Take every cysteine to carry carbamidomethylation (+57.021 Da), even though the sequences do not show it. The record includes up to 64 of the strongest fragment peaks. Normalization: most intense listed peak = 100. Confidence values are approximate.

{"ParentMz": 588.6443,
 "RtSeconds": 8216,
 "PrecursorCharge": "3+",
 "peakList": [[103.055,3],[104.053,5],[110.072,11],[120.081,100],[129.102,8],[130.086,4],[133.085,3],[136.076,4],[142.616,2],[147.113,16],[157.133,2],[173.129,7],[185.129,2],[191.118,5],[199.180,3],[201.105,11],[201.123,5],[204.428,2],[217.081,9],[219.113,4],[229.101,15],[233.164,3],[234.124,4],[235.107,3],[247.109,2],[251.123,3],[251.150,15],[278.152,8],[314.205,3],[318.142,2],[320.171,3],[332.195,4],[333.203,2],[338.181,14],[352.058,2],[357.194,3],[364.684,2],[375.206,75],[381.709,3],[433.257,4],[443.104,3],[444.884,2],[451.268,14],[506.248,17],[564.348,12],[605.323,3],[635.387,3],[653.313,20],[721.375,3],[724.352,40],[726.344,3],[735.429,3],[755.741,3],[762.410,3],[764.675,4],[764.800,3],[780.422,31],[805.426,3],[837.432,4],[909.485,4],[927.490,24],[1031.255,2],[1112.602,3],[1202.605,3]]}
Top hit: IHSLITDFLAFMPMK (secure, 99%)
Elemental formula: C83H130N18O20S2; Monoisotopic mass: 1762.9150 Da; Share of listed intensity explained: 86%; Bond coverage: 13 of 14; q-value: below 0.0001; Source protein: MKIAA0225 protein (Nup205, Q6ZQG1); Protein positions: 451-465; Observed mass: 1762.911 Da; Order taken from the database: I1-H2
Ion assignments: immonium M = 104.053 | immonium H = 110.072 | immonium F = 120.081 | y(1)-H2O = 129.102 | y(1)-NH3 = 130.086 | y(1) = 147.113 | internal-LA-CO = 157.133 | internal-SL-CO = 173.129 | internal-LA = 185.129 | internal-AF-CO = 191.118 | internal-MP-CO = 201.105 | internal-SL = 201.123 | internal-TD = 217.081 | internal-AF = 219.113 | internal-MP = 229.101 | b(2) = 251.150 | y(2) = 278.152 | internal-SLI = 314.205 | b(3)-H2O = 320.171 | internal-FLA = 332.195 | b(6)^2 = 333.203 | b(3) = 338.181 | y(3)-H2O = 357.194 | y(3) = 375.206 | b(7)-H2O^2 = 381.709 | b(4)-H2O = 433.257 | b(4) = 451.268 | y(4) = 506.248 | b(5) = 564.348 | y(5) = 653.313 | y(6) = 724.352 | b(7)-H2O = 762.410 | b(7) = 780.422 | y(7) = 837.432 | b(8)-H2O = 909.485 | b(8) = 927.490

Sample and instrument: The sample derives from Mus musculus. Sample conditions: strain: E14 embryonic stem cells; material: nuclear extract; genotype: endogenous N-terminal FLAG-HA-tagged Kat6b; treatment: FLAG affinity purification, bait KAT6B; extract: anti-FLAG pull-down eluate, in-gel trypsin digest. Enzymatic digestion was performed using trypsin. The instrument in this experiment was Orbitrap Fusion Lumos; ions were fragmented by HCD.